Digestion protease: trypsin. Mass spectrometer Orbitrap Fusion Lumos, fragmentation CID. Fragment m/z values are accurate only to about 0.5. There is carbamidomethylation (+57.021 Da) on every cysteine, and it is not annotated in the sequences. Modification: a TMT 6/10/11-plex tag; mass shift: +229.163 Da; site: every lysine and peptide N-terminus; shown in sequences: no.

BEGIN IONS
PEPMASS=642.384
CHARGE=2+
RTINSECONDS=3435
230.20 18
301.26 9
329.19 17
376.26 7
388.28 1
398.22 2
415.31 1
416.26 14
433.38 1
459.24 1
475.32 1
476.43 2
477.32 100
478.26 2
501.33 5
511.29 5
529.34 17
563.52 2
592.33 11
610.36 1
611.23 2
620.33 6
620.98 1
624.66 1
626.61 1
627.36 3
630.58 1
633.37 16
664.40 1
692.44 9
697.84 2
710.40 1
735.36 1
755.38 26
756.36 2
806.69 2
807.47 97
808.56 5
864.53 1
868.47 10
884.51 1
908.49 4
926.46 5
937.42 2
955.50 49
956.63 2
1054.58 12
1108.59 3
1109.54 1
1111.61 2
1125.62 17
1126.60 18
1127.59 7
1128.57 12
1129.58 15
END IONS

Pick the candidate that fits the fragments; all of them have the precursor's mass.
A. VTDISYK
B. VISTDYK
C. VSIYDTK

C fits best.

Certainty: confident, 99%
Fragment ions: 301.26 (a1), 329.19 (b1), 376.26 (y1), 416.26 (b2), 477.32 (y2), 501.33 (a3), 511.29 (b3-H2O), 529.34 (b3), 592.33 (y3), 633.37 (parent-H2O²⁺), 692.44 (b4), 755.38 (y4), 756.36 (y4 M+1), 807.47 (b5), 808.56 (b5 M+1), 868.47 (y5), 908.49 (b6), 955.50 (y6), 956.63 (y6 M+1)